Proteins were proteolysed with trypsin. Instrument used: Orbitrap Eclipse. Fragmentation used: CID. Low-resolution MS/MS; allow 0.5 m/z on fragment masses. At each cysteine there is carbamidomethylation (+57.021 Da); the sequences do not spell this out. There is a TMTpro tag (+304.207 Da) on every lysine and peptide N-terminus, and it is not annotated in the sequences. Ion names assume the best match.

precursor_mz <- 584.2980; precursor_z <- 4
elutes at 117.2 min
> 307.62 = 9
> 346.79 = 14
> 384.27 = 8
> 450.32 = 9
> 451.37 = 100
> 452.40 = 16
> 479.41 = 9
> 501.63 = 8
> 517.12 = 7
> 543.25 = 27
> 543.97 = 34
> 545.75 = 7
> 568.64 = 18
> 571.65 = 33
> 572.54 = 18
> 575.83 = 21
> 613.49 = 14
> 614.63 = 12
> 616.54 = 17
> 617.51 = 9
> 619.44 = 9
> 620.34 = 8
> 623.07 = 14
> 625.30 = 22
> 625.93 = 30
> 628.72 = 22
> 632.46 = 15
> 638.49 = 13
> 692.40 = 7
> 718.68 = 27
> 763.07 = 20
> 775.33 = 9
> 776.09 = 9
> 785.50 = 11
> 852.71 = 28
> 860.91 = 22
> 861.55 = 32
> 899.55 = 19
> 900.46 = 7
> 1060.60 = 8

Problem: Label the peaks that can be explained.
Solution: 451.37 y1 +K, 479.41 y5++, 543.97 y6++ +E, 625.30 y7++ +Y, 718.68 y8++ +W, 775.33 y9++ +N, 638.49 b3 +VFS, 785.50 b4 +F, 899.55 b5 +N, 543.25 b6++ +W, 860.91 b11++, 452.40 y1 13C, 900.46 b5 13C

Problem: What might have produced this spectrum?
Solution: VFSFNWYEDNNYK [almost certain]

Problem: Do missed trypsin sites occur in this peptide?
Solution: No missed sites.

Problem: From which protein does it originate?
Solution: Retinal-specific phospholipid-transporting ATPase ABCA4 (Abca4, O35600), residues 334 to 346.